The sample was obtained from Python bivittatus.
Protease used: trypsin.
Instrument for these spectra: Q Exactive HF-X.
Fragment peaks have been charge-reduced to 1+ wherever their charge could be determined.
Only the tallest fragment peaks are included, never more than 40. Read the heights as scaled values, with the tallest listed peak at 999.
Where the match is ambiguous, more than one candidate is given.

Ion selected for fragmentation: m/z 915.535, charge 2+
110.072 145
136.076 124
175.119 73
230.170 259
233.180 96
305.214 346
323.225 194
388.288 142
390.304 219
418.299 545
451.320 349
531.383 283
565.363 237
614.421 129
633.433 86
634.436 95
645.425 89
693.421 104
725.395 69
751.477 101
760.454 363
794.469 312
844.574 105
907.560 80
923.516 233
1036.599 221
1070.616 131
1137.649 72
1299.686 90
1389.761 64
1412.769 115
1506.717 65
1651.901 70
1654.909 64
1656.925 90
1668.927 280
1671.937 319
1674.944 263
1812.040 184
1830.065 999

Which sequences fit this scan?
* (tmtpro)-ILNDYITQNK(tmtpro)	high, 99%

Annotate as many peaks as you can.
y1 451.32; y2 565.36; y3 693.42; y4 794.47; y5 907.56; y6 1070.62; y8 1299.69; y9 1412.77; b1 418.30; b2 531.38; b3 645.43; b4 760.45; b5 923.52; b6 1036.60; b7 1137.65; a1 390.30; parent 1830.07; imm Y 136.08; cleaved tag 305.21